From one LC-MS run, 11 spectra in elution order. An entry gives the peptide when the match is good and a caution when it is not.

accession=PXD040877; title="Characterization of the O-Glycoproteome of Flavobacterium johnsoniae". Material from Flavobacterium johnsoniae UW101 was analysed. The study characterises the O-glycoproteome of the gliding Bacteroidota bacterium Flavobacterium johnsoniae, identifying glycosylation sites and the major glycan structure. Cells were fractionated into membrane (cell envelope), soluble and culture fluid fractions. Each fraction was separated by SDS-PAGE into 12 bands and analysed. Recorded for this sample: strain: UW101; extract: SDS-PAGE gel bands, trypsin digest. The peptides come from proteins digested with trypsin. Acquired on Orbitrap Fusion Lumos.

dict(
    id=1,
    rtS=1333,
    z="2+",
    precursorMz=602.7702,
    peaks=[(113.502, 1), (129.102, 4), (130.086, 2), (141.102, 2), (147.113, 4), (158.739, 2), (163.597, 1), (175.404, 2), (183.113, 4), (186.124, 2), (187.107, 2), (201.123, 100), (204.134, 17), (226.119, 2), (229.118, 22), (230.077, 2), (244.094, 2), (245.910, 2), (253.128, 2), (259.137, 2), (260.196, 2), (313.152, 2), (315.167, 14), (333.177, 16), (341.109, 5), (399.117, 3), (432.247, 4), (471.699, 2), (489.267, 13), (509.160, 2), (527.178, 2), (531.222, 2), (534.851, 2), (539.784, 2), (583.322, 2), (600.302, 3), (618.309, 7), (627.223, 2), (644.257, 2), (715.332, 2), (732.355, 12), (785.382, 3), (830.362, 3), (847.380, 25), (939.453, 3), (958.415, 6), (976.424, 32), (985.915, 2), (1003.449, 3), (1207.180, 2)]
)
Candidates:
1. DLEDNEGVEGK (confidence 0.99)
Mods: none; Backbone bonds with an ion: 9 of 10; Protein: Uncharacterized protein (Fjoh_3246, A5FEV3)
Peak identities: 129.102 [y1-H2O] | 130.086 [y1-NH3] | 147.113 [y1] | 186.124 [y2-H2O] | 187.107 [y2-NH3] | 201.123 [a2] | 204.134 [y2] | 229.118 [b2] | 230.077 [int DN] | 244.094 [int NE] | 315.167 [y3-H2O] | 333.177 [y3] | 432.247 [y4] | 489.267 [y5] | 600.302 [y6-H2O] | 618.309 [y6] | 715.332 [y7-NH3] | 732.355 [y7] | 830.362 [y8-NH3] | 847.380 [y8] | 958.415 [y9-H2O] | 976.424 [y9]

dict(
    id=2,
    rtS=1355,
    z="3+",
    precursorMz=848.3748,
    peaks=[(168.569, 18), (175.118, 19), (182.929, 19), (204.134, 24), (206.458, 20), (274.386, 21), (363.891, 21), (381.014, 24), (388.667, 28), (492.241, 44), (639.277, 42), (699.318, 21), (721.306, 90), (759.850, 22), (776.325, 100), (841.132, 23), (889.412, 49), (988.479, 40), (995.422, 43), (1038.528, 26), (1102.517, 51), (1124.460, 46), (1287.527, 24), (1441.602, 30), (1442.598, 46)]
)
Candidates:
1. M(ox)KEDGQAIVNPGYENNQM(ox)SGGSGK (confidence 0.90)
Mods: oxidation on M1 and oxidation on M18; Backbone bonds with an ion: 10 of 23; Protein: YD repeat protein (Fjoh_0606, A5FMC0)
Peak identities: 204.134 [y2] | 388.667 [b7++] | 492.241 [y6] | 639.277 [y7] | 721.306 [y14++] | 776.325 [b7] | 889.412 [b8] | 988.479 [b9] | 995.422 [y10] | 1038.528 [b10-CH4SO] | 1102.517 [b10] | 1124.460 [y11] | 1287.527 [y12] | 1441.602 [y14] | 1442.598 [y14 M+1]

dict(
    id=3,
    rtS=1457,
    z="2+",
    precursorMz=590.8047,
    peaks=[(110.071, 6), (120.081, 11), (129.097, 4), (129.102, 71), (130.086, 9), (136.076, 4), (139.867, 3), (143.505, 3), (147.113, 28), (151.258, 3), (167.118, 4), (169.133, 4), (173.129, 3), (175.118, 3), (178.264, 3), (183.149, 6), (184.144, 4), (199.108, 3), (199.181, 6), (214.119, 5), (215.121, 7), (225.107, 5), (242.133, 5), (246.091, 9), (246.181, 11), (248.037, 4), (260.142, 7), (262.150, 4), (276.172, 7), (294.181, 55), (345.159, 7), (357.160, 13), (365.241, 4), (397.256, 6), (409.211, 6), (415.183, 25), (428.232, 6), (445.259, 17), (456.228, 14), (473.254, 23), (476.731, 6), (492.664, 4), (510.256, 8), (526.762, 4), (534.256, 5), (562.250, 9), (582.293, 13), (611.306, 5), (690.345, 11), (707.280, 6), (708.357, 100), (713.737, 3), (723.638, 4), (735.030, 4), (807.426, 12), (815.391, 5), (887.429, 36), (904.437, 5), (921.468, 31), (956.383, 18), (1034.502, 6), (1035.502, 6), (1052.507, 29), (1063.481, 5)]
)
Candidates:
1. KMNVPTTDFK (confidence 0.99)
Mods: none; Backbone bonds with an ion: 9 of 9; Protein: DUF541 domain-containing protein (Fjoh_4501, A5FBC4)
Peak identities: 120.081 [F immonium] | 129.102 [y1-H2O] | 130.086 [y1-NH3] | 147.113 [y1] | 199.108 [int PT] | 214.119 [int NV] | 242.133 [b2-H2O] | 246.091 [int MN] | 260.142 [b2] | 276.172 [y2-H2O] | 294.181 [y2] | 345.159 [int MNV] | 357.160 [b3-NH3] | 409.211 [y3] | 415.183 [int PTTD] | 445.259 [a4] | 456.228 [b4-NH3] | 473.254 [b4] | 510.256 [y4] | 526.762 [y9++] | 562.250 [int PTTDF] | 582.293 [prec-NH3++] | 611.306 [y5] | 690.345 [y6-H2O] | 708.357 [y6] | 807.426 [y7] | 887.429 [b8] | 904.437 [y8-NH3] | 921.468 [y8] | 1034.502 [b9] | 1035.502 [b9 M+1] | 1052.507 [y9]

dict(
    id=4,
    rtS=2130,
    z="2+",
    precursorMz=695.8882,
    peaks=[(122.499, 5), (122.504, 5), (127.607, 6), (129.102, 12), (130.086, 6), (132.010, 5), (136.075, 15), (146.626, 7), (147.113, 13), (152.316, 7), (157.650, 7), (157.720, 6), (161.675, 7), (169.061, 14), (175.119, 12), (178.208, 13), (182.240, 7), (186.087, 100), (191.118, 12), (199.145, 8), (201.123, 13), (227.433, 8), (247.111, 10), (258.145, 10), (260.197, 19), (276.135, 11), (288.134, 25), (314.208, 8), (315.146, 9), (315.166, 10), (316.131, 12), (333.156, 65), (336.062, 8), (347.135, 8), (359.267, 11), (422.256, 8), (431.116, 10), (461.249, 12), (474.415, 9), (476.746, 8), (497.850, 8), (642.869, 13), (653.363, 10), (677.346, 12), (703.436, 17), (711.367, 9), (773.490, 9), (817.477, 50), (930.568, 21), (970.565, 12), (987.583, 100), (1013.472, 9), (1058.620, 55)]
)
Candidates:
1. ANFAGLNSGVTVLK (confidence 0.99)
Mods: none; Backbone bonds with an ion: 9 of 13; Protein: Conserved repeat domain protein (Fjoh_3952, A5FCV7)
Peak identities: 129.102 [y1-H2O] | 130.086 [y1-NH3] | 147.113 [y1] | 169.061 [b2-NH3] | 186.087 [b2] | 201.123 [int VT] | 258.145 [int GVT] | 260.197 [y2] | 276.135 [int FAG] | 314.208 [int TVL] | 315.146 [b3-H2O] | 315.166 [int LNS] | 316.131 [b3-NH3] | 333.156 [b3] | 359.267 [y3] | 703.436 [y7] | 817.477 [y8] | 930.568 [y9] | 970.565 [y10-NH3] | 987.583 [y10] | 1058.620 [y11]

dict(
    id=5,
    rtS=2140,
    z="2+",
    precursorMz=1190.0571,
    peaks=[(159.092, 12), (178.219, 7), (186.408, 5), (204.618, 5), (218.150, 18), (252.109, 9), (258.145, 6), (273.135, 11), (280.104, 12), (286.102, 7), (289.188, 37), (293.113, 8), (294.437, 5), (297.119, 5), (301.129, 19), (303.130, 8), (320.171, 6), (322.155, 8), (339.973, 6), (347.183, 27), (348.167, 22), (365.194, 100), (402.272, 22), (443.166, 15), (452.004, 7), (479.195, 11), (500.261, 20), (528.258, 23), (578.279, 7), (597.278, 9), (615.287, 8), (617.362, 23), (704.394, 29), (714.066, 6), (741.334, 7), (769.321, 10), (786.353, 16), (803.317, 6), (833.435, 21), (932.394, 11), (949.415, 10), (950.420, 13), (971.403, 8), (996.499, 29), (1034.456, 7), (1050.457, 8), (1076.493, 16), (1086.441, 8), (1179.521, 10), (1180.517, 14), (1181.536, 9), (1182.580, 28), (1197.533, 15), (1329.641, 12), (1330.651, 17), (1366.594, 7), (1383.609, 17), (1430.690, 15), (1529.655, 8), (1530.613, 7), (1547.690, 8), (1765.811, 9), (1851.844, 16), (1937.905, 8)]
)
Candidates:
1. INHYSGNYTFWYESSQLAAK (confidence 0.99)
Mods: none; Backbone bonds with an ion: 15 of 19; Protein: Probable ATP-binding protein YbiT (Fjoh_4550, A5FB71)
Peak identities: 159.092 [W immonium] | 218.150 [y2] | 252.109 [int NH] | 273.135 [int HY-CO] | 289.188 [y3] | 293.113 [int YE] | 301.129 [int HY] | 303.130 [int SSQ] | 347.183 [b3-H2O] | 348.167 [b3-NH3] | 365.194 [b3] | 402.272 [y4] | 479.195 [int WYE] | 500.261 [a4] | 528.258 [b4] | 597.278 [b5-H2O] | 615.287 [b5] | 617.362 [y6] | 704.394 [y7] | 769.321 [b7-NH3] | 786.353 [b7] | 833.435 [y8] | 932.394 [b8-NH3] | 949.415 [b8] | 996.499 [y9] | 1050.457 [b9] | 1076.493 [y18++] | 1179.521 [b10-H2O] | 1180.517 [b10-NH3] | 1181.536 [prec-NH3++] | 1182.580 [y10] | 1197.533 [b10] | 1329.641 [y11] | 1330.651 [y11 M+1] | 1366.594 [b11-NH3] | 1383.609 [b11] | 1430.690 [y12] | 1529.655 [b12-NH3] | 1851.844 [y16]

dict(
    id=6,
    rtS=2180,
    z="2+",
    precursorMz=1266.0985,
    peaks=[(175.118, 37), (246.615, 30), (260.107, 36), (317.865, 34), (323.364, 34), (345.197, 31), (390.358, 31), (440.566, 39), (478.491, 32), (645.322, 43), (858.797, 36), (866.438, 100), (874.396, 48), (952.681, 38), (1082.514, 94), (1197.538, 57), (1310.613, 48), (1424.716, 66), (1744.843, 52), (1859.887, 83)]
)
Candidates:
1. MAGIYHNSAYIIDTDGTEAGLYR (confidence 0.90)
Mods: none; Backbone bonds with an ion: 8 of 22; Protein: Nitrilase/cyanide hydratase and apolipoprotein N-acyltransferase (Fjoh_3416, A5FEE2)
Peak identities: 175.118 [y1] | 260.107 [b3] | 866.438 [y8] | 874.396 [b8] | 1082.514 [y10] | 1197.538 [y11] | 1310.613 [y12] | 1744.843 [y16]

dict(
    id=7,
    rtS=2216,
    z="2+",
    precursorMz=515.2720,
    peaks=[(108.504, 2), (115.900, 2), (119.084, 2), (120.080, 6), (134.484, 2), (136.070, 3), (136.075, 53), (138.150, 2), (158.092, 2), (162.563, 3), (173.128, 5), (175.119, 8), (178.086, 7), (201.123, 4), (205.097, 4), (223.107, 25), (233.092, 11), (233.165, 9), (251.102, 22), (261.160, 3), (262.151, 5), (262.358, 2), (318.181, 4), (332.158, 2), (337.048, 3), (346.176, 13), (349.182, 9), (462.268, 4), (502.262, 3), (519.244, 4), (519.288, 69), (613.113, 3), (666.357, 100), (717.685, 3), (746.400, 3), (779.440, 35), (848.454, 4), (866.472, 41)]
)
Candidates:
1. YSIFGISSR (confidence 0.99)
Mods: none; Backbone bonds with an ion: 8 of 8; Protein: VWFA domain-containing protein (Fjoh_2058, A5FI82)
Peak identities: 120.080 [F immonium] | 136.075 [Y immonium] | 158.092 [y1-NH3] | 173.128 [int SI-CO] | 175.119 [y1] | 201.123 [int SI] | 205.097 [int FG] | 223.107 [a2] | 233.092 [b2-H2O] | 233.165 [int IF-CO] | 251.102 [b2] | 261.160 [int IF] | 262.151 [y2] | 318.181 [int IFG] | 332.158 [y3-NH3] | 346.176 [b3-H2O] | 349.182 [y3] | 462.268 [y4] | 502.262 [y5-NH3] | 519.288 [y5] | 666.357 [y6] | 779.440 [y7] | 848.454 [y8-H2O] | 866.472 [y8]

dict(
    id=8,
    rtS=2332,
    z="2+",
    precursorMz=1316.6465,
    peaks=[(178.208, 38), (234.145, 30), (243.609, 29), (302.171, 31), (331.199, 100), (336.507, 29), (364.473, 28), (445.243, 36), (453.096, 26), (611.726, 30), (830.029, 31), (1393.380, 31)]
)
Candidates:
1. TISIADFKDNYGFGSNTAATLNPSK (confidence 0.60)
Peak identities: 234.145 [y2] | 302.171 [b3] | 331.199 [y3] | 445.243 [y4]

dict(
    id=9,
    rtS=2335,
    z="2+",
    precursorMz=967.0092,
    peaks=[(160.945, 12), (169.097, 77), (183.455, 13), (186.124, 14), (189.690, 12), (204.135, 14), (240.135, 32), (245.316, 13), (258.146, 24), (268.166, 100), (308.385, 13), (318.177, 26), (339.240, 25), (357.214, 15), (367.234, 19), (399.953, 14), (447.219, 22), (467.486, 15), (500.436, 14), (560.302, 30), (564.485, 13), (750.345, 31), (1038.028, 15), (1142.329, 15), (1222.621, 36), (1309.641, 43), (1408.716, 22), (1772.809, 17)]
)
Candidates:
1. EKPAVVSGMDLFVIENGK (confidence 0.90)
Mods: none; Backbone bonds with an ion: 8 of 17; Protein: Glyoxalase/bleomycin resistance protein/dioxygenase (Fjoh_3191, A5FF04)
Peak identities: 186.124 [y2-H2O] | 204.135 [y2] | 240.135 [b2-H2O] | 258.146 [b2] | 268.166 [int PAV] | 318.177 [y3] | 357.214 [int AVVS] | 367.234 [int PAVV] | 447.219 [y4] | 560.302 [y5] | 1222.621 [y11] | 1309.641 [y12] | 1408.716 [y13]

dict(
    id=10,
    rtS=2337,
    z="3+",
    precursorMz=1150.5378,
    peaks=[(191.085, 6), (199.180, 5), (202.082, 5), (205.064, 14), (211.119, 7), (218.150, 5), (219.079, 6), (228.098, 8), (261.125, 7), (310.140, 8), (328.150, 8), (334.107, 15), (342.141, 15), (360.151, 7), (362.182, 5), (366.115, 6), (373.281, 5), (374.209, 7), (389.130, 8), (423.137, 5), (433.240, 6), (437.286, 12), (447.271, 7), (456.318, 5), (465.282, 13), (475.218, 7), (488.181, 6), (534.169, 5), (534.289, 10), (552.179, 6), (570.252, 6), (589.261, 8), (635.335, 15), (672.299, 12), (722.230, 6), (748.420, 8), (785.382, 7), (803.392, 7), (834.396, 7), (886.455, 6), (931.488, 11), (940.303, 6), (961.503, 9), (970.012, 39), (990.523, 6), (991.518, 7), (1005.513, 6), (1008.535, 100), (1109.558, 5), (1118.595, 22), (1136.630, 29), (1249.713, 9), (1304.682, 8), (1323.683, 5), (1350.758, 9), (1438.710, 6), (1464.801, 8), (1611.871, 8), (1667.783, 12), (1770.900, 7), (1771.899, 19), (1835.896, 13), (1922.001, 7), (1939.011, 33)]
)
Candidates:
1. SMM(ox)GESDADINSSAVPTEFNTLKPYITTNTAK (confidence 0.90)
2. SM(ox)MGESDADINSSAVPTEFNTLKPYITTNTAK (confidence 0.05)
Mods: oxidation on M3; Backbone bonds with an ion: 17 of 31; Protein: Two component regulator three Y domain protein (Fjoh_0602, A5FMD2)
Peak identities under the best match: 191.085 [a2] | 202.082 [int NS] | 205.064 [int M(ox)G] | 218.150 [y2] | 219.079 [b2] | 261.125 [int PY] | 310.140 [int PTE-H2O] | 328.150 [int PTE] | 334.107 [int M(ox)GE] | 360.151 [int NSSA] | 366.115 [b3] | 374.209 [int PYI] | 389.130 [int GESD] | 423.137 [b4] | 433.240 [y4] | 475.218 [int PTEF] | 488.181 [b5-CH4SO] | 534.169 [b5-H2O] | 534.289 [y5] | 552.179 [b5] | 589.261 [int PTEFN] | 635.335 [y6] | 748.420 [y7] | 940.303 [b9] | 961.503 [y17-NH3++] | 970.012 [y17++] | 990.523 [y9-H2O] | 991.518 [y9-H2O M+1] | 1008.535 [y9] | 1136.630 [y10] | 1249.713 [y11] | 1350.758 [y12] | 1464.801 [y13] | 1611.871 [y14] | 1922.001 [y17-NH3] | 1939.011 [y17]

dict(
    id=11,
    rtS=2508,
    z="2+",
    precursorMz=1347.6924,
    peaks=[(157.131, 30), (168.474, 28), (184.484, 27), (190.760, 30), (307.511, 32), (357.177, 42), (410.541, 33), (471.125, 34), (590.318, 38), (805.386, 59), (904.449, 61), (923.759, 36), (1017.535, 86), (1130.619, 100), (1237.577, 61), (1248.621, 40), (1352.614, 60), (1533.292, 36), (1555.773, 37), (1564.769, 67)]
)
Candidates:
1. VVADAPHDVLLVLDGSTGQNAFEQAK (confidence 0.90)
Mods: none; Backbone bonds with an ion: 7 of 25; Protein: Signal recognition particle receptor FtsY (ftsY, A5F9Y8)
Peak identities: 357.177 [int VADA] | 805.386 [b8] | 904.449 [b9] | 1017.535 [b10] | 1130.619 [b11] | 1237.577 [y12] | 1248.621 [y24++] | 1352.614 [y13] | 1564.769 [y15]